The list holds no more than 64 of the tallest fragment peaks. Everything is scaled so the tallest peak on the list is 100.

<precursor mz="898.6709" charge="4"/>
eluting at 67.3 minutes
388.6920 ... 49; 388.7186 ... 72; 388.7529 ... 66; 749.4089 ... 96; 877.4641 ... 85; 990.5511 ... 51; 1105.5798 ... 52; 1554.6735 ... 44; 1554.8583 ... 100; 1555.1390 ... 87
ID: VSPAAPESQEGSSLTLNC(+57.02)EAESNQDLQFQWLR, probability 60%
Assigned peaks:
749.4089	y5
877.4641	y6
990.5511	y7
1105.5798	y8

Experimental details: Species sampled: Bos taurus. The study asks how infection with the parasite Theileria annulata changes the protein cargo of extracellular vesicles released by host cells. EV were isolated from a bovine lymphosarcoma cell line (BL20) and the same line infected in vitro with T. annulata (TBL20), with six biological replicates each, and compared by label-free proteomics. Recorded for this sample: strain: TBL20 (BL20 infected with Theileria annulata Hissar); material: extracellular vesicles from culture supernatant; treatment: Theileria annulata infection; time: 12 hours conditioning; medium: RPMI with 20% EV-depleted fetal calf serum; extract: ultracentrifugation EV pellet, tryptic digest. The digesting enzyme was trypsin. Instrument: Q Exactive.